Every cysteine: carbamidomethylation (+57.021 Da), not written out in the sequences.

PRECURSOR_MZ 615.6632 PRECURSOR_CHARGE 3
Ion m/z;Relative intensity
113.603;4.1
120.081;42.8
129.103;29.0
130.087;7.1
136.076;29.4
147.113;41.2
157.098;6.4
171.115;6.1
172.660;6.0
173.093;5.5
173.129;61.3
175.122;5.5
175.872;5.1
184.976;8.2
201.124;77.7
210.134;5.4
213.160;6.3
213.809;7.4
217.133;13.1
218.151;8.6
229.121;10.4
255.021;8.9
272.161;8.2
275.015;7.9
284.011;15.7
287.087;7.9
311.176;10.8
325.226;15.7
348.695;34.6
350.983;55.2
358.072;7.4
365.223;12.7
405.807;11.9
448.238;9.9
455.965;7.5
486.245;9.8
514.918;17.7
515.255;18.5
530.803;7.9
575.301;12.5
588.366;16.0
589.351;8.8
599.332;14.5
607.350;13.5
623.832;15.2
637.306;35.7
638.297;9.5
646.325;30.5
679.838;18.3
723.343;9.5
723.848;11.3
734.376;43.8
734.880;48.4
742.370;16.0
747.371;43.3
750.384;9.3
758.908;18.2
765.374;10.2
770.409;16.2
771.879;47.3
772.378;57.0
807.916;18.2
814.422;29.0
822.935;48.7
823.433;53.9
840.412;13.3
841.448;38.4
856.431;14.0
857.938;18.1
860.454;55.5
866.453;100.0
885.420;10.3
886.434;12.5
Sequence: LSQNRPPPNAYELFAK, very high
Mods: none | Cleavages seen: 11 of 15
Assigned peaks: 120.081 imm(F), 129.103 y1-H2O, 130.087 y1-NH3, 136.076 imm(Y), 147.113 y1, 173.129 a2, 201.124 b2, 218.151 y2, 311.176 b3-H2O, 348.695 b6^2, 365.223 y3, 486.245 internal-SQNR, 575.301 y10^2, 589.351 y5-H2O, 599.332 b5, 607.350 y5, 623.832 y11^2, 750.384 y13-NH3^2, 758.908 y13^2, 770.409 y6, 814.422 b14^2, 822.935 y14^2, 823.433 y7-H2O, 841.448 y7, 857.938 y15-NH3^2, 866.453 y15^2

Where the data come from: The sample comes from Homo sapiens. Fragmentation used: HCD.